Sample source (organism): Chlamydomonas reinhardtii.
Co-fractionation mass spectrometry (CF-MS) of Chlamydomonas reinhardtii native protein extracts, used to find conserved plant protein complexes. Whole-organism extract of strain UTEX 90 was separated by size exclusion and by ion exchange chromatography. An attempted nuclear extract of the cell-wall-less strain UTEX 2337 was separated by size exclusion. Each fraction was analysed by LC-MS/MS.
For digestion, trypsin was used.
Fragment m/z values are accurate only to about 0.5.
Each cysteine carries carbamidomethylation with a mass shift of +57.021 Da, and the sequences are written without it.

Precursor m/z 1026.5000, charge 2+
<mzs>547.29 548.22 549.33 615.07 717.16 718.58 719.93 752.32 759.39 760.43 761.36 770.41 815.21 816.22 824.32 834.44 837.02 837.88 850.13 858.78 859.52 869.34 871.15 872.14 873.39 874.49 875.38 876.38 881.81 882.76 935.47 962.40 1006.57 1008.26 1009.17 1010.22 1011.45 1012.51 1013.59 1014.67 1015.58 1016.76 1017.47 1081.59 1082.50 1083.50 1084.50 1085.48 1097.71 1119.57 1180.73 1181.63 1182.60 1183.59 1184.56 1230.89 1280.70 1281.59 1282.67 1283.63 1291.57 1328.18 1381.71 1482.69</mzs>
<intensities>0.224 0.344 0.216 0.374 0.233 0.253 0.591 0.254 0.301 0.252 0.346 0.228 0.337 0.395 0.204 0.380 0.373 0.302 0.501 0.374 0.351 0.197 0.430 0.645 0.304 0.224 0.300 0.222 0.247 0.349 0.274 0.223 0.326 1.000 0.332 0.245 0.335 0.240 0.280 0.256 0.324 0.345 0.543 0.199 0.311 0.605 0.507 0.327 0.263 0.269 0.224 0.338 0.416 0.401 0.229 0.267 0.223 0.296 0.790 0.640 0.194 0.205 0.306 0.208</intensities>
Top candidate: STFPHTVYLACGTQAATAR
Posterior probability: 90%
Elemental formula: C89H138N26O28S | Monoisotopic mass: 2050.9895 Da | Explained intensity: 19% | Bond coverage: 6 of 18 | Stretches of unproven order: S1-H5, C11-R19
Peak labels: 935.47 [y(9)] | 1006.57 [y(10)] | 1119.57 [y(11)] | 1282.67 [y(12)] | 1381.71 [y(13)] | 1482.69 [y(14)] | 770.41 [b(7)] | 752.32 [b(7)-H2O] | 718.58 [y(7) or b(13)²⁺] | 1017.47 [precursor-H2O²⁺] | 1283.63 [y(12) 13C]